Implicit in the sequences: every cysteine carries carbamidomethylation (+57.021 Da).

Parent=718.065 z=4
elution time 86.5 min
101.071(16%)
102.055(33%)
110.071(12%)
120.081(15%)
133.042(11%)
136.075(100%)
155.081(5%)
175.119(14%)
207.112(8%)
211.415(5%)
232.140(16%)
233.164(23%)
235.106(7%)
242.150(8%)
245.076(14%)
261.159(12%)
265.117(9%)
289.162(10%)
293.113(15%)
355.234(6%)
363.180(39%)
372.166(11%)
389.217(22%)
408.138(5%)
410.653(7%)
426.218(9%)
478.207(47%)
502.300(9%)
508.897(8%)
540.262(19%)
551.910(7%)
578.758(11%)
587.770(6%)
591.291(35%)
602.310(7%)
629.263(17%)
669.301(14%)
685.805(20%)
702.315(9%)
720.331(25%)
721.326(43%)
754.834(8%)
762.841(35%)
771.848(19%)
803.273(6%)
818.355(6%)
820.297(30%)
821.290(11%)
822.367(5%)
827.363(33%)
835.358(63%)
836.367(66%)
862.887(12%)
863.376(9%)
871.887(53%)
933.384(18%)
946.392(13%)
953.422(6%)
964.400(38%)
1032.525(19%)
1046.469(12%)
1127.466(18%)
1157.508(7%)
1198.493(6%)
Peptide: FSHSSNNPRDDIATEAYEDELDMGR
Match probability: 0.99
PTMs: none; Theoretical neutral mass: 2868.2257 Da; Matched intensity: 72%; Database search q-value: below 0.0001; Observed mass: 2868.231 Da; Residues the ladder does not order: F1-S2, S4-D11
Matched peaks:
- 136.08: Imm-Y
- 836.37: b_15^2+
- 835.36: y_7
- 871.89: b_16^2+
- 478.21: y_4
- 721.33: b_13^2+
- 363.18: y_3
- 964.40: y_8
- 762.84: b_14-H2O^2+
- 591.29: y_5
- 102.06: Imm-E
- 827.36: b_15-H2O^2+
- 720.33: y_6
- 685.81: b_12^2+
- 771.85: b_14^2+
- 1127.47: y_9
- 629.26: b_11^2+
- 232.14: y_2
- 120.08: Imm-F
- 293.11: int. YE
- 245.08: int. ED
- 175.12: y_1
- 946.39: y_8-H2O
- 862.89: b_16-H2O^2+
- 110.07: Imm-H
- 372.17: b_3
- 265.12: int. YE-CO
- 863.38: b_16-NH3^2+
- 702.32: y_6-H2O
- 207.11: a_2
- 235.11: b_2
- 953.42: b_17^2+
- 1198.49: y_10
- 408.14: int. YED

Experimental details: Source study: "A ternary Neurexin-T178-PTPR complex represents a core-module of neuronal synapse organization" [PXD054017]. The study's record names Mus musculus and Rattus norvegicus. Sample details: material: brain membrane fraction; treatment: none (input membranes); method: Q Exactive HF-X, HCD top25. Peptides were produced with trypsin as the protease. Fragmentation | HCD.